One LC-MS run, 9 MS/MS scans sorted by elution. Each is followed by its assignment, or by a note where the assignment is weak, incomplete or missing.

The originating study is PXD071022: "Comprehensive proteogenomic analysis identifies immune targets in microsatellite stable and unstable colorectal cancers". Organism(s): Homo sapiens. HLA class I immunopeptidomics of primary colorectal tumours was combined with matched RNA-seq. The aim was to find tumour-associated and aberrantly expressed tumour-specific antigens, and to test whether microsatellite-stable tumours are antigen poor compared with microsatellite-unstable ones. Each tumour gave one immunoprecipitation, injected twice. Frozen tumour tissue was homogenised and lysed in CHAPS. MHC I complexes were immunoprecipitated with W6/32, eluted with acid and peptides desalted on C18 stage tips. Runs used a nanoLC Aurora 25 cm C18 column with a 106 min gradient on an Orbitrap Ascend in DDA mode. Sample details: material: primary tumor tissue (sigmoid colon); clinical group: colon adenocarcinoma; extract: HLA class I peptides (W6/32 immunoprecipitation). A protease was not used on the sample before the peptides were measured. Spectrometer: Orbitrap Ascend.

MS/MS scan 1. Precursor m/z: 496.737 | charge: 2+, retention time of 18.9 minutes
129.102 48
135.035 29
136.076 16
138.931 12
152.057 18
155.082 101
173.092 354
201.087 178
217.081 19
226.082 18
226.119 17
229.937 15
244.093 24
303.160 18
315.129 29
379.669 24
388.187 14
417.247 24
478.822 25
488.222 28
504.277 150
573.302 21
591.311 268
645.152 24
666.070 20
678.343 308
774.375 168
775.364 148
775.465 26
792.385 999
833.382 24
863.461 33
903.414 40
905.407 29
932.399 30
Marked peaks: 417.247 = y3 +REL, 504.277 = y4 +S, 591.311 = y5 +S, 678.343 = y6 +S, 792.385 = y7 +N, 201.087 = b2 +AE, 315.129 = b3 +N, 573.302 = y5-H2O, 774.375 = y7-H2O, 775.364 = y7-NH3, 388.187 = y7-NH3^2, 903.414 = y8-H2O, 173.092 = a2, 488.222 = parent-NH3^2, 226.082 = internal-EN-H2O, 244.093 = internal-EN
Hits:
  AENSSSREL	very high, 99%
Species: Homo sapiens
Stretches of unproven order: A1-E2, R7-L9

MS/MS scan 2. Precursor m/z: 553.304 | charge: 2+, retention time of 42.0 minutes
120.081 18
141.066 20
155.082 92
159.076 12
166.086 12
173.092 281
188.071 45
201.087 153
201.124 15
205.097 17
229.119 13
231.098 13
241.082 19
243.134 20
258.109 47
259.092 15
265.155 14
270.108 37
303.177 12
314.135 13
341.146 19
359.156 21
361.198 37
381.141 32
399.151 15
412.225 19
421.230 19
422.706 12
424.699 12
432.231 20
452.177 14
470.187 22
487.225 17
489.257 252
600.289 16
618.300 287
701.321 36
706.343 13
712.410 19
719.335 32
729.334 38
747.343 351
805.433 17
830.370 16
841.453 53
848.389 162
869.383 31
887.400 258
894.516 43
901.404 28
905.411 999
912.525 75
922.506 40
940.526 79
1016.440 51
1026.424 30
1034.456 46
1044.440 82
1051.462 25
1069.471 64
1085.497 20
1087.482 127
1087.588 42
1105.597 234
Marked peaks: 166.086 = y1 +F, 265.155 = y2 +V, 201.087 = b2 +EA, 712.410 = b6, 841.453 = b7 +E, 421.230 = b7^2, 940.526 = b8 +V, 412.225 = b7-H2O^2, 922.506 = b8-H2O, 173.092 = a2, 912.525 = a8, 1105.597 = parent, 120.081 = imm(F)
Hits:
  EARKQVEVF	moderate, 70%
  GTPRTLNTVF	very low, 5%
Likely co-fragmented peptide: AEGTEEGARW [z=2] - 205.097 = y1, 258.109 = b3, 359.156 = b4, 361.198 = y2, 489.257 = y4, 618.300 = y5, 747.343 = y6, 848.389 = y7, 901.404 = b9, 905.411 = y8, 1034.456 = y9

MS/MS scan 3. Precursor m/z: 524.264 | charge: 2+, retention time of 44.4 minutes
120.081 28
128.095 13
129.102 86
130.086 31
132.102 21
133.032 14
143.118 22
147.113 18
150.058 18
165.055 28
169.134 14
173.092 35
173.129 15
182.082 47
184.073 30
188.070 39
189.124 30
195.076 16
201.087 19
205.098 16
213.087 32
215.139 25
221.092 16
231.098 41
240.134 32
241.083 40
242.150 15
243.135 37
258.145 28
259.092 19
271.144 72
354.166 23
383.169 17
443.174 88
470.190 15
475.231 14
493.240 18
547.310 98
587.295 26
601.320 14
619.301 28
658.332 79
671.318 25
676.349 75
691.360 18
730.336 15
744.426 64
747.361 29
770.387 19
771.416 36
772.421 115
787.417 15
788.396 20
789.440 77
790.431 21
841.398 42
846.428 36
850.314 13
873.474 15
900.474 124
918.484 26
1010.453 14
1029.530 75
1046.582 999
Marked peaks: 132.102 = y1 +L, 189.124 = y2 +G, 547.310 = y5 +KTE, 676.349 = y6 +E, 789.440 = y7 +L, 918.484 = y8 +E, 259.092 = b2 +EE, 900.474 = y8-H2O, 241.083 = b2-H2O, 354.166 = b3-H2O, 841.398 = b7-H2O, 231.098 = a2
Hits:
  EELEKTEGL	very high, 99%
Species: Homo sapiens
Stretches of unproven order: K5-E7

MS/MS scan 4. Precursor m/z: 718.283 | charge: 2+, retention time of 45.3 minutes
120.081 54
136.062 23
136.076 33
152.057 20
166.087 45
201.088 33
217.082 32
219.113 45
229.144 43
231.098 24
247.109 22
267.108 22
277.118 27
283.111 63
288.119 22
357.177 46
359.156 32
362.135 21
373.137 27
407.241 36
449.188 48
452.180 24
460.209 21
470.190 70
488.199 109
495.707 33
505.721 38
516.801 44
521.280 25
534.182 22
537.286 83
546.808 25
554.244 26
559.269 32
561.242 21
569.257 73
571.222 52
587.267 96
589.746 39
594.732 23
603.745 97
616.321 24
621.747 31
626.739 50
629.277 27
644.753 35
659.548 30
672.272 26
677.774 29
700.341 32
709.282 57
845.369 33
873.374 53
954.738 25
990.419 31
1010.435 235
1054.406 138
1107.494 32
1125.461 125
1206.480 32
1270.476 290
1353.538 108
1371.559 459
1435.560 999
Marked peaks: 166.087 = y1 +F, 873.374 = y7, 1010.435 = y8 +H, 505.721 = y8^2, 1125.461 = y9 +D, 470.190 = b7^2, 1054.406 = b8 +D, 571.222 = b9^2 +S, 1270.476 = b10 +E, 277.118 = y2-H2O, 247.109 = b2-CH4SO, 362.135 = b3-CH4SO, 1206.480 = b10-CH4SO, 626.739 = b10-H2O^2, 283.111 = a2, 709.282 = parent-H2O^2, 1435.560 = parent, 120.081 = imm(F), 136.076 = imm(Y)
Hits:
  M(ox)YDHRYGDSEF	very high, 99%
Species: Homo sapiens
Stretches of unproven order: M1-Y2, R5-G7

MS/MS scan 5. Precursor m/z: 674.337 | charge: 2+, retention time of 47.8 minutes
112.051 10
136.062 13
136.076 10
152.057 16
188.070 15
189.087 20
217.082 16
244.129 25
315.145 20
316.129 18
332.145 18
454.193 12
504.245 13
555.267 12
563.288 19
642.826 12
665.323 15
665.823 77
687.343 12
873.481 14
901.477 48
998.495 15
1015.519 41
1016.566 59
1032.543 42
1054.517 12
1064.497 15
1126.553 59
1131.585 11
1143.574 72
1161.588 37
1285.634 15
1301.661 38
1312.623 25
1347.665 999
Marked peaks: 1016.566 = y8, 1131.585 = y9 +D, 217.082 = b2 +SE, 687.343 = b6, 901.477 = b8 +TI, 1015.519 = b9 +N, 1143.574 = b10 +Q, 315.145 = y2-H2O, 316.129 = y2-NH3, 998.495 = b9-NH3, 1126.553 = b10-NH3, 563.288 = b10-H2O^2, 189.087 = a2, 873.481 = a8, 665.823 = parent-NH3^2, 1347.665 = parent
Hits:
  SEDARKTINQW	very high, 99%
Species: Homo sapiens
Stretches of unproven order: S1-E2, A4-K6, T7-I8

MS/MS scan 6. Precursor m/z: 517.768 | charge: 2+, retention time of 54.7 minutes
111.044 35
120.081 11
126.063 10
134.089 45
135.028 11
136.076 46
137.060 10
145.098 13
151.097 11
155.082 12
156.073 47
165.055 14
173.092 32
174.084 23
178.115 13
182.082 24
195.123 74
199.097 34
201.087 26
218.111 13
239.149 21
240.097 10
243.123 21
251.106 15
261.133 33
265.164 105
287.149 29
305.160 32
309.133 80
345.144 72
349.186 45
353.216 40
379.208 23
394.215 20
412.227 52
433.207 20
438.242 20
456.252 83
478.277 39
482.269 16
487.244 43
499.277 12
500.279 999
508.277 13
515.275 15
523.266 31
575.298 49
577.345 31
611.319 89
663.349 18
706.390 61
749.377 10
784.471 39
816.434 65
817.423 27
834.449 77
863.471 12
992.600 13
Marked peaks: 379.208 = y3 +RGF, 478.277 = y4 +V, 577.345 = y5 +V, 706.390 = y6 +E, 834.449 = y7 +Q, 201.087 = b2 +AE, 816.434 = y7-H2O, 817.423 = y7-NH3, 173.092 = a2, 120.081 = imm(F)
Hits:
  AEQEVVRGF	high, 90%
Species: Homo sapiens
Stretches of unproven order: A1-E2, R7-F9

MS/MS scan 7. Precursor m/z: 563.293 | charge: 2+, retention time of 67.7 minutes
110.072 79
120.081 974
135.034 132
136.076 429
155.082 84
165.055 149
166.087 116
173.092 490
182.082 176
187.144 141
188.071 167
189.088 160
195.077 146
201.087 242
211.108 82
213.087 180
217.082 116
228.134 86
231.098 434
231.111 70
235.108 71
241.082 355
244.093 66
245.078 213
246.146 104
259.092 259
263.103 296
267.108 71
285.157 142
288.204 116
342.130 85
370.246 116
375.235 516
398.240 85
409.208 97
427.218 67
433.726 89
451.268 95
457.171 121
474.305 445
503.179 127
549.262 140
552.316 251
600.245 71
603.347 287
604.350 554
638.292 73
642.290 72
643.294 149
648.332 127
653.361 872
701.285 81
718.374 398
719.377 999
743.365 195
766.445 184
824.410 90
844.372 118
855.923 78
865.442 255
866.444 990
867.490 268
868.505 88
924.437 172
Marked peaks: 182.082 = y1 +Y, 451.268 = y3 +LR, 552.316 = y4 +T, 653.361 = y5 +T, 766.445 = y6 +L, 867.490 = y7 +T, 259.092 = b2 +EE, 241.082 = b2-H2O, 342.130 = b3-H2O, 231.098 = a2, 136.076 = imm(Y)
Hits:
  EETLTTLRY	very high, 99%
Species: Homo sapiens
Stretches of unproven order: L7-R8

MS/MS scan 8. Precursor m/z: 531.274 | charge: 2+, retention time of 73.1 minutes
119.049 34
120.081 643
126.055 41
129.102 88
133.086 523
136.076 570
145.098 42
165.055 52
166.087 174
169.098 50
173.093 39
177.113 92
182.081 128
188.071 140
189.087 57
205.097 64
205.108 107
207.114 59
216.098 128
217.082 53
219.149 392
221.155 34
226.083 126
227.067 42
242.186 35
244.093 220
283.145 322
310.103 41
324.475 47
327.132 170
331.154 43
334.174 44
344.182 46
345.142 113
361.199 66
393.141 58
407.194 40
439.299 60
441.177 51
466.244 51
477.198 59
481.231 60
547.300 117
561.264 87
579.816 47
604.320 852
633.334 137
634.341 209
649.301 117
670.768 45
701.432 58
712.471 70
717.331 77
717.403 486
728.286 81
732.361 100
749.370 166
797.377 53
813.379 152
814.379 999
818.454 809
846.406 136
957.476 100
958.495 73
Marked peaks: 205.097 = y1 +W, 361.199 = y2 +R, 547.300 = y4 +SV, 604.320 = y5 +G, 717.403 = y6 +I, 818.454 = y7 +T, 244.093 = b2 +NE, 345.142 = b3 +T, 226.083 = b2-H2O, 227.067 = b2-NH3, 327.132 = b3-H2O, 216.098 = a2, 344.182 = internal-ETI
Hits:
  NETIGSVRW	very high, 99%
Species: Homo sapiens
Stretches of unproven order: N1-E2, S6-V7

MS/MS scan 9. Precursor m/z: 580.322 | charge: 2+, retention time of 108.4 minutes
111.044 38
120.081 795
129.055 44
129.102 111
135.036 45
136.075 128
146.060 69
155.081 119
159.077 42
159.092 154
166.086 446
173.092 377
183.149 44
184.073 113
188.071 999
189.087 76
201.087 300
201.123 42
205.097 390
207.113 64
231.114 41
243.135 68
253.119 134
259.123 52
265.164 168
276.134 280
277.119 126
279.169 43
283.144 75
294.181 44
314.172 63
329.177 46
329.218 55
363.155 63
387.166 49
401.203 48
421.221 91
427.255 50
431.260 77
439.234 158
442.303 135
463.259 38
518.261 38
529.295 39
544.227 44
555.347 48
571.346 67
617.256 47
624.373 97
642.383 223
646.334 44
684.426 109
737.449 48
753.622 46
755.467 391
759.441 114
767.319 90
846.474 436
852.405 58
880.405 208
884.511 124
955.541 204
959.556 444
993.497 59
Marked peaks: 205.097 = y1 +W, 276.134 = y2 +A, 518.261 = y4 +LE, 759.441 = y6 +KI, 846.474 = y7 +S, 959.556 = y8 +I, 201.087 = b2 +AE, 314.172 = b3 +I, 401.203 = b4 +S, 529.295 = b5 +K, 642.383 = b6 +I, 755.467 = b7 +L, 884.511 = b8 +E, 955.541 = b9 +A, 387.166 = y3-H2O, 624.373 = b6-H2O, 737.449 = b7-H2O, 173.092 = a2, 201.123 = internal-IS, 243.135 = internal-EI, 329.218 = internal-ISK, 427.255 = internal-ILEA, 442.303 = internal-ISKI, 159.092 = imm(W)
Hits:
  AEISKILEAW	very high, 99%
Species: Homo sapiens
Stretches of unproven order: A1-E2